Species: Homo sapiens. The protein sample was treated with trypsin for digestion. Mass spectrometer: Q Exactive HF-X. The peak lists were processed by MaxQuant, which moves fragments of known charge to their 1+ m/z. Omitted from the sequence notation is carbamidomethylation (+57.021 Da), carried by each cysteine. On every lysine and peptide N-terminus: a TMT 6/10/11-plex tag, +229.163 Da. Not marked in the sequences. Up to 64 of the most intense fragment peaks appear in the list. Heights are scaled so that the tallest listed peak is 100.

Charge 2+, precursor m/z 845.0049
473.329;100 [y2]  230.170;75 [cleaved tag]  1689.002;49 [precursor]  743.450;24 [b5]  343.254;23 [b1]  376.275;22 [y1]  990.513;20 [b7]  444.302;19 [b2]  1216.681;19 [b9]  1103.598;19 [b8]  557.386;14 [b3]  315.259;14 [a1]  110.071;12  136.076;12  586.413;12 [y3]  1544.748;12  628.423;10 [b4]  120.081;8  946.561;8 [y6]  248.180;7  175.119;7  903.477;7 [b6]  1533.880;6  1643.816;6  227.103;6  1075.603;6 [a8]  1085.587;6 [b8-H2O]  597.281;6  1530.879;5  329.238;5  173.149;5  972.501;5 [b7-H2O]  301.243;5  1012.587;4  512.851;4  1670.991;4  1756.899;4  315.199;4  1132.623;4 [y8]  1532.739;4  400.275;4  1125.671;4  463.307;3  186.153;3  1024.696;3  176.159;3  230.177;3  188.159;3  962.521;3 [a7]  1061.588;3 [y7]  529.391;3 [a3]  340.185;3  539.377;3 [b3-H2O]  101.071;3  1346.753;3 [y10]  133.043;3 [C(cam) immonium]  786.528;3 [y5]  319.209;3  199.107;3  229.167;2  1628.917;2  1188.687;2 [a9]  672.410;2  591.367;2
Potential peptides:
1. LTLADCSLLPK (confident)
Molecular formula: C70[13C]8H135N15[15N]2O21S
Share of listed intensity explained: 73%
Bond coverage: 10 of 10
Measured neutral mass: 1687.995 Da